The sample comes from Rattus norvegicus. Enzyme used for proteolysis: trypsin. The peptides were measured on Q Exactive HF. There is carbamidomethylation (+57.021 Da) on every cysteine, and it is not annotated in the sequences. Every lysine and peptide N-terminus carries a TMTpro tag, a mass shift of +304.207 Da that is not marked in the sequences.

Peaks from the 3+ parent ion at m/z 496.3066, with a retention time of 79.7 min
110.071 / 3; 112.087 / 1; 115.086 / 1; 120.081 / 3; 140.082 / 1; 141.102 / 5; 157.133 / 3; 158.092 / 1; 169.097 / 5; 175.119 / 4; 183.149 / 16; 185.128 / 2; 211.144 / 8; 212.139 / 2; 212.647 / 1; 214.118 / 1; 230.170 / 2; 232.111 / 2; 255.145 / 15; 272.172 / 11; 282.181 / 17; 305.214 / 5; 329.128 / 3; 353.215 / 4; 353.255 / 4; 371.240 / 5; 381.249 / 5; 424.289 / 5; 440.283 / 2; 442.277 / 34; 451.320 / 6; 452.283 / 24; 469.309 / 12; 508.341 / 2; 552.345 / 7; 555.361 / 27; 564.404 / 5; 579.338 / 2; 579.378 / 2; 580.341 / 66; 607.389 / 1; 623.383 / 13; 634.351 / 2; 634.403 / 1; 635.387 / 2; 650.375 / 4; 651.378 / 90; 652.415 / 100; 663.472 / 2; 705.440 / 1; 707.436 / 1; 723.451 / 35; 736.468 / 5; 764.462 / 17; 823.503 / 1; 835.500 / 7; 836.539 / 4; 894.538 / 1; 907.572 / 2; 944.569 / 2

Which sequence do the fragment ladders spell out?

At charge 3+, a precursor m/z of 496.3066 gives a neutral mass of 1485.898 Da.

y series (read from the C-terminus; start 19.018, water plus a proton):
y1 175.119: +156.101 = R
y2 272.172: +97.053 = P
y3 371.240: +99.068 = V
y4 442.277: +71.037 = A
y5 555.361: +113.084 = L/I
y6 652.415: +97.054 = P
y7 723.451: +71.036 = A
y8 836.539: +113.088 = L/I
y9 907.572: +71.033 = A
Beyond the last y ion, up to the whole peptide (MH+): 579.33 = a gap that fits F + Q, after taking off the terminal +304.21 (order open)

b ions: N-terminus first, starting mass one proton (1.007):
b1 452.283: +451.276 = F with the terminal +304.21
b2 580.341: +128.058 = Q
b3 651.378: +71.037 = A
b4 764.462: +113.084 = L/I
b5 835.500: +71.038 = A

The peptide comes out as FQAIAPLAVPR, calculated mass 1485.899 Da. The ladders do not distinguish L from I.

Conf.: near certain, 99%
Peaks accounted for:
652.415,y6
651.378,b3
580.341,b2
723.451,y7
442.277,y4
555.361,y5
452.283,b1
764.462,b4
282.181,IAP internal
183.149,PL-CO internal
255.145,y2-NH3
623.383,a3
272.172,y2
211.144,PL internal
835.500,b5
552.345,a2
141.102,AP-CO internal
371.240,y3
169.097,AP internal
305.214,cleaved tag
381.249,PLAV internal
424.289,a1
736.468,a4
836.539,y8
175.119,y1
353.215,AIAP internal
120.081,imm. F
157.133,AI-CO internal
907.572,y9
634.351,b3-NH3
185.128,AI internal
635.387,y6-NH3
112.087,imm. R-NH3
158.092,y1-NH3